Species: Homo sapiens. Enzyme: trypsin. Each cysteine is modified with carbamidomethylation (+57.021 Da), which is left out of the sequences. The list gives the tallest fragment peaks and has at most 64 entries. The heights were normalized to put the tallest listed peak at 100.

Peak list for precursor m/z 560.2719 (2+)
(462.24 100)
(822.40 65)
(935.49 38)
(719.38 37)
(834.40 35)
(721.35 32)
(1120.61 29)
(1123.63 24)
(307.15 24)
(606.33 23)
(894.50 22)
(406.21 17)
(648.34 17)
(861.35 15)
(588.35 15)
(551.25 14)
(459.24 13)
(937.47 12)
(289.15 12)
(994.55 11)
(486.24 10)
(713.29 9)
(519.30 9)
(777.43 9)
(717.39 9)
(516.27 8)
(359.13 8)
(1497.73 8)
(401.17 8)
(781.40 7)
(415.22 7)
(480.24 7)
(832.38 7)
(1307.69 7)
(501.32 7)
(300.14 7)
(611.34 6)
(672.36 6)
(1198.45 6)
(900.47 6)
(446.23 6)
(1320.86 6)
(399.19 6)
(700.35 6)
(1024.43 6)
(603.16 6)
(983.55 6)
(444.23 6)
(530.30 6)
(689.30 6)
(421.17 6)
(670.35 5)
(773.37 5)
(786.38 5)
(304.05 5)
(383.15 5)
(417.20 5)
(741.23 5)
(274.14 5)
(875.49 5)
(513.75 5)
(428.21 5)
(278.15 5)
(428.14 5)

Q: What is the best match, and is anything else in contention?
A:
- GDLDASVPSMK	confident

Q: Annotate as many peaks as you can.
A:
- y4, 462.24
- y7, 719.38
- y8, 834.40
- y6, 648.34
- y4-H2O, 444.23
- y2, 278.15

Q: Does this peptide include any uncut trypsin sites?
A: Missed sites: 0.